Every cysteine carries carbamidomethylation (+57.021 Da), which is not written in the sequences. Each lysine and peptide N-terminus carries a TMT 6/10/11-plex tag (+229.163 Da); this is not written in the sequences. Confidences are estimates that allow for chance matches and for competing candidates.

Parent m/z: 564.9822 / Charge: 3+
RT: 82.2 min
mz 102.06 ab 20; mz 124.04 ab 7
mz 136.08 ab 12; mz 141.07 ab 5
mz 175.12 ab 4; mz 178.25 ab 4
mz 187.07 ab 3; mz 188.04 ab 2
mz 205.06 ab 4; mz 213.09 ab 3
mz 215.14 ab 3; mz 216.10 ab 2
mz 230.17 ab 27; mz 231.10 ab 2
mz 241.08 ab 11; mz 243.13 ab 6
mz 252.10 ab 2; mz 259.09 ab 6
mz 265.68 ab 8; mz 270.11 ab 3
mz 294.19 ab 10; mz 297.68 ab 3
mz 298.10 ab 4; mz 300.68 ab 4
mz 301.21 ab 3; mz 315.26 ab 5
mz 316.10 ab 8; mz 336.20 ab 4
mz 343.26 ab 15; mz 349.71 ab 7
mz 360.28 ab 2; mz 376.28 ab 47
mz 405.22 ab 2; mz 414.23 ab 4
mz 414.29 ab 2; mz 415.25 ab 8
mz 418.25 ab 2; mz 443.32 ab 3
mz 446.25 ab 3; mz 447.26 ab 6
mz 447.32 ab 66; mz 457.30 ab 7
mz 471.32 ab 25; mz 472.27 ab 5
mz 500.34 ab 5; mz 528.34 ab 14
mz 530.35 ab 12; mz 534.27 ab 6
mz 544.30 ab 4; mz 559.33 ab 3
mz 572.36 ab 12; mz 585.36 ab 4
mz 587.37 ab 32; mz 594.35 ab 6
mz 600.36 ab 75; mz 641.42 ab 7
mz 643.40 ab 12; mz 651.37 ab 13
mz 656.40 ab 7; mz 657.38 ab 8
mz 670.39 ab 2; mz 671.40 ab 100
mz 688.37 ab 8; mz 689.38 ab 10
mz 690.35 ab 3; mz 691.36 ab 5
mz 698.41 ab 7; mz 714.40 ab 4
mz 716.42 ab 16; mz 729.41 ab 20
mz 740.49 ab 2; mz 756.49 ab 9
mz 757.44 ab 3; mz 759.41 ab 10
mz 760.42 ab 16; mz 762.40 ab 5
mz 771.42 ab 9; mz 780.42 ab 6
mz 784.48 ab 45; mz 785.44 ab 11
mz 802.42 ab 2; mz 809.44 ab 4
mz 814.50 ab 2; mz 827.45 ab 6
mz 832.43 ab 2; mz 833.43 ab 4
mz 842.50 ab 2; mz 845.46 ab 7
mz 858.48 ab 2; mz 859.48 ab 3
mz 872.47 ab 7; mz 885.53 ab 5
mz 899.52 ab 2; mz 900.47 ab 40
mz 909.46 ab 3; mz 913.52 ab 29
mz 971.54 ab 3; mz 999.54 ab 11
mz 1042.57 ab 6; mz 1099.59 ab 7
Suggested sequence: LQEALEEGM[+15.9949]AK
Match confidence: very high
Alternatives: none
Modifications: oxidation on M9 | Theoretical neutral mass: 1691.9170 Da | Precursor mass error: +4.6 ppm | Matched intensity: 63% | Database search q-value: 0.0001 | From protein: Transposase (Dhaf_2384, B8FTH9) | Position in protein: 248-258 | Stretches of unproven order: none
What each peak is: imm E at 102.06, int(EG) at 187.07, int(GM[+15.9949]) at 205.06, int(LE-CO) at 215.14, whole tag at 230.17, int(EE-CO) at 231.10, int(EE-H2O) at 241.08, int(LE) at 243.13, int(EE) at 259.09, y3-CH4SO²⁺ at 265.68, y3²⁺ at 297.68, a1 at 315.26, b1 at 343.26, y1 at 376.28, a2 at 443.32, y2 at 447.32, b2 at 471.32, y3-CH4SO at 530.35, a3 at 572.36, y4-CH4SO at 587.37, y3 at 594.35, b3 at 600.36, a4 at 643.40, y4 at 651.37, b4 at 671.40, y5-CH4SO at 716.42, a5 at 756.49, y5-H2O at 762.40, y5 at 780.42, b5 at 784.48, y6-CH4SO at 845.46, a6 at 885.53, y6 at 909.46, b6 at 913.52, b7 at 1042.57, b8 at 1099.59
Probably mixed in: DTIEAVAAGVSQSGR (3+), giving y1 at 175.12, b2 at 446.25, y5 at 534.27, b3 at 559.33, b4 at 688.37, y7 at 690.35, b5 at 759.41, y9 at 832.43, b6 at 858.48

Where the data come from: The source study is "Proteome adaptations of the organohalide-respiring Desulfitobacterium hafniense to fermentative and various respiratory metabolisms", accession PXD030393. Sample from Desulfitobacterium hafniense DCB-2. Conditions of this sample: strain: DCB-2; material: cells; extract: OFF-Gel peptide fraction; fraction: 01. The enzyme used for digestion was trypsin. Measured on Orbitrap Fusion Lumos (HCD).